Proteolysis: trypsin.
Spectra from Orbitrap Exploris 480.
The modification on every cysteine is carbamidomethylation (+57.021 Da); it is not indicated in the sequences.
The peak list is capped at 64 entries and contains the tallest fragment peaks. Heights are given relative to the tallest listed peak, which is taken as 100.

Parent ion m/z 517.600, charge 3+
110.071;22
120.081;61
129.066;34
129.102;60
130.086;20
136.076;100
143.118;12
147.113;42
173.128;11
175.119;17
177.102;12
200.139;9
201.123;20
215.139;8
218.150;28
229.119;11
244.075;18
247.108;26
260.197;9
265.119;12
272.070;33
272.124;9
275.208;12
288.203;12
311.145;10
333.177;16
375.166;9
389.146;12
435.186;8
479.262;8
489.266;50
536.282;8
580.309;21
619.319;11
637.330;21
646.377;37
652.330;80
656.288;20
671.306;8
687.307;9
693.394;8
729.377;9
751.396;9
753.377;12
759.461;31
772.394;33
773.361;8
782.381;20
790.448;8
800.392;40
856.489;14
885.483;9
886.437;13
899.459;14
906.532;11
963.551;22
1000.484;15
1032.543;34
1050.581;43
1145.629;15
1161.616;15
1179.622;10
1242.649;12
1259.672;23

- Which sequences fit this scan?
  {"GLLHDTYVYGVDAK": 0.99}

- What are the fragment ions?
  immonium H 110.071, y1-H2O 129.102, y1-NH3 130.086, immonium Y 136.076, a2 143.118, y1 147.113, y2-H2O 200.139, y2-NH3 201.123, y2 218.150, internal-GVD 272.124, y3 333.177, internal-YGVD 435.186, internal-LLHD 479.262, y5 489.266, b5 536.282, b6-H2O 619.319, b6 637.330, y6 652.330, y7 751.396, a7 772.394, b7-H2O 782.381, b7 800.392, b8 899.459